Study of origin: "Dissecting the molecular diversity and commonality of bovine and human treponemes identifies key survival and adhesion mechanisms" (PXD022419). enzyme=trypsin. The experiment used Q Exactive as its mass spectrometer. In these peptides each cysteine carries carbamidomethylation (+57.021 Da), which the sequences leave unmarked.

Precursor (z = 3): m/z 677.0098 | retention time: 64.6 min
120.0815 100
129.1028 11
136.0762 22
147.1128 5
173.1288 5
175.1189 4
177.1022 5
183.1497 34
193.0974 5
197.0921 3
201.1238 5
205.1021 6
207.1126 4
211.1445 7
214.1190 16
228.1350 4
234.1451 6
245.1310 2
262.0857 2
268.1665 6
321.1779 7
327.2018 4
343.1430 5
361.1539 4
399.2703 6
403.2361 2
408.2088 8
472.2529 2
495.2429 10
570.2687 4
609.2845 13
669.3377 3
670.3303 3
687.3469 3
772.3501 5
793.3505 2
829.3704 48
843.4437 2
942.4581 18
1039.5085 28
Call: VNICTVVGFPLGYNSSSSK
Match probability: 0.99
Mods: only the fixed ones
Molecular formula: C89H141N23O29S
Calculated monoisotopic mass: 2027.9986 Da
Precursor mass error: +4.4 ppm
Intensity explained: 92%
Bond coverage: 14 of 18
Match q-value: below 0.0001
Protein match: Deoxyribose-phosphate aldolase (deoC, A0AAE6IUU8)
Position in protein: 57-75
Observed mass: 2028.008 Da
What each peak is: 120.0815 = F immonium | 129.1028 = y(1)-H2O | 136.0762 = Y immonium | 147.1128 = y(1) | 173.1288 = internal TV-CO | 183.1497 = internal PL-CO | 197.0921 = b(2)-NH3 | 201.1238 = internal TV | 211.1445 = internal PL | 214.1190 = b(2) | 228.1350 = internal NI | 234.1451 = y(2) | 245.1310 = internal FP | 262.0857 = internal CT | 268.1665 = internal PLG | 321.1779 = y(3) | 327.2018 = b(3) | 343.1430 = internal CTV-H2O | 361.1539 = internal CTV | 403.2361 = internal VVGF | 408.2088 = y(4) | 495.2429 = y(5) | 570.2687 = b(5)-H2O | 609.2845 = y(6) | 669.3377 = b(6)-H2O | 670.3303 = b(6)-NH3 | 687.3469 = b(6) | 772.3501 = y(7) | 829.3704 = y(8) | 843.4437 = b(8) | 942.4581 = y(9) | 1039.5085 = y(10)